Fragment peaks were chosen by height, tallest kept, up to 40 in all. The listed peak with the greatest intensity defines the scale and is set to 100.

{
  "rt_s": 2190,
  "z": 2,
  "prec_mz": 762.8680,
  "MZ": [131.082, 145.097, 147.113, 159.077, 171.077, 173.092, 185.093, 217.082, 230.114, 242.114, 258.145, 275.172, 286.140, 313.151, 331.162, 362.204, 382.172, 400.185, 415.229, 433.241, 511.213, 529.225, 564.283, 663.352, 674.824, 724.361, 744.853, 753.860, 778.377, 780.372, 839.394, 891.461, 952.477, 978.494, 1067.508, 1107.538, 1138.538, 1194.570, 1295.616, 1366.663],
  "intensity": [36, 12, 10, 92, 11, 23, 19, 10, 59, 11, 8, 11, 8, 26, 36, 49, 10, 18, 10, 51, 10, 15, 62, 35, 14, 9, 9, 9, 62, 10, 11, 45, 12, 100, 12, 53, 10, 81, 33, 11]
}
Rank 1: SAATSESLDVMASQK
Estimated confidence: near certain, 99%
Molecular formula: C61H105N17O26S | Precursor error: +5.1 ppm | Intensity explained: 87% | Bond coverage: 13 of 14 | Protein match: Myelin basic protein (MBP, P02686) | Protein positions: 124-138 | Organism: Homo sapiens | Neutral mass: 1523.721 Da
Assigned peaks:
y1 147.11
y2 275.17
y3 362.20
y4 433.24
y5 564.28
y6 663.35
y7 778.38
y8 891.46
y9 978.49
y10 1107.54
y11 1194.57
y12 1295.62
y13 1366.66
b2 159.08
b3 230.11
b4 331.16
y2-NH3 258.15
y4-H2O 415.23
y13-H2O²⁺ 674.82
b4-H2O 313.15
b5-H2O 400.19
b6-H2O 529.23
a2 131.08
prec-H2O²⁺ 753.86
AT-CO internal 145.10
AT internal 173.09
SE internal 217.08

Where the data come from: Sample: Homo sapiens. The technique used to fragment the peptides was HCD.